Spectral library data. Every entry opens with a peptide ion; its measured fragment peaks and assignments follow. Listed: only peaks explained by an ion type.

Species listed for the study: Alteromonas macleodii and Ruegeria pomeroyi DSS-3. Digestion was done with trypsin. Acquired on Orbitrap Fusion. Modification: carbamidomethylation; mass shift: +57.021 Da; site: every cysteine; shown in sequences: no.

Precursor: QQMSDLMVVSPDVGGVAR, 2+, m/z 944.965
175.119; 12 <y1>
229.127; 3 <a2>
239.114; 21 <b2-H2O>
240.097; 29 <b2-NH3>
246.156; 4 <y2>
257.124; 26 <b2>
260.105; 3 <int. QM>
316.096; 7 <int. MSD-H2O>
316.150; 4 <int. SDL>
334.106; 13 <int. MSD>
360.159; 4 <int. DLM>
370.154; 8 <b3-H2O>
371.137; 40 <b3-NH3>
388.164; 10 <b3>
402.246; 3 <y4>
447.191; 9 <int. MSDL>
457.184; 5 <b4-H2O>
458.169; 6 <b4-NH3>
459.270; 13 <y5>
558.335; 67 <y6>
572.211; 23 <b5-H2O>
573.198; 36 <b5-NH3>
590.224; 4 <b5>
673.363; 5 <y7>
685.296; 10 <b6-H2O>
686.281; 32 <b6-NH3>
703.306; 8 <b6>
753.394; 3 <y8-NH3>
770.414; 47 <y8>
816.336; 9 <b7-H2O>
817.325; 12 <b7-NH3>
834.349; 4 <b7>
840.422; 4 <y9-NH3>
857.446; 100 <y9>
915.402; 7 <b8-H2O>
933.416; 3 <b8>
935.960; 25 <parent-H2O^2>
956.515; 93 <y10>
1014.467; 4 <b9-H2O>
1055.583; 73 <y11>
1186.623; 65 <y12>
1299.707; 29 <y13>
1414.734; 16 <y14>
1501.767; 28 <y15>
1632.809; 28 <y16>
Certainty: 99%

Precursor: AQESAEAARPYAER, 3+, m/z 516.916
158.092; 3 <y1-NH3>
159.076; 4 <int. SA>
172.108; 3 <a2>
173.092; 2 <int. AE-CO>
175.119; 24 <y1>
183.076; 27 <b2-NH3>
199.071; 3 <int. ES-H2O>
200.103; 30 <b2>
201.087; 6 <int. AE>
217.081; 2 <int. ES>
240.097; 2 <int. QE-H2O>
258.108; 2 <int. QE>
270.108; 3 <int. ESA-H2O>
272.124; 2 <int. AEA>
288.118; 5 <int. ESA>
312.118; 2 <b3-NH3>
329.146; 3 <b3>
359.154; 1 <int. SAEA>
375.198; 2 <y3>
396.211; 2 <y6^2>
399.150; 4 <b4-NH3>
431.730; 4 <y7^2>
467.248; 21 <y8^2>
522.763; 3 <y9-H2O^2>
531.769; 14 <y9^2>
567.288; 15 <y10^2>
601.798; 2 <y11-H2O^2>
602.294; 2 <y11-NH3^2>
610.804; 52 <y11^2>
618.289; 2 <y5-NH3>
635.313; 20 <y5>
666.319; 17 <y12-H2O^2>
675.324; 100 <y12^2>
730.840; 31 <y13-NH3^2>
739.354; 2 <y13^2>
774.388; 4 <y6-NH3>
845.424; 6 <y7-NH3>
916.462; 8 <y8-NH3>
1045.502; 4 <y9-NH3>
1116.542; 2 <y10-NH3>
Certainty: 99%

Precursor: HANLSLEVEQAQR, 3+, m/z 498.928
158.092; 8 <y1-NH3>
175.119; 52 <y1>
181.108; 8 <a2>
183.113; 15 <int. LS-H2O>
200.103; 8 <int. QA>
201.123; 22 <int. LS>
209.103; 35 <b2>
211.107; 6 <int. EV-H2O>
229.118; 13 <int. EV>
240.097; 16 <int. EQ-H2O>
243.133; 11 <int. LE>
253.129; 21 <b5-H2O^2>
258.108; 5 <int. EQ>
286.151; 17 <y2-NH3>
303.177; 22 <y2>
305.135; 26 <b3-H2O>
309.671; 5 <b6-H2O^2>
323.146; 32 <b3>
357.185; 11 <y3-NH3>
374.214; 47 <y3>
408.236; 10 <a4>
436.230; 36 <b4>
484.263; 9 <y4-H2O>
485.247; 20 <y4-NH3>
502.273; 77 <y4>
505.251; 61 <b5-H2O>
523.262; 43 <b5>
608.352; 8 <a6>
613.305; 18 <y5-H2O>
618.335; 24 <b6-H2O>
631.315; 100 <y5>
636.346; 32 <b6>
730.383; 66 <y6>
737.394; 8 <a7>
747.380; 8 <b7-H2O>
748.369; 8 <b7-NH3>
765.388; 61 <b7>
841.416; 14 <y7-H2O>
859.426; 29 <y7>
864.456; 7 <b8>
Certainty: 99%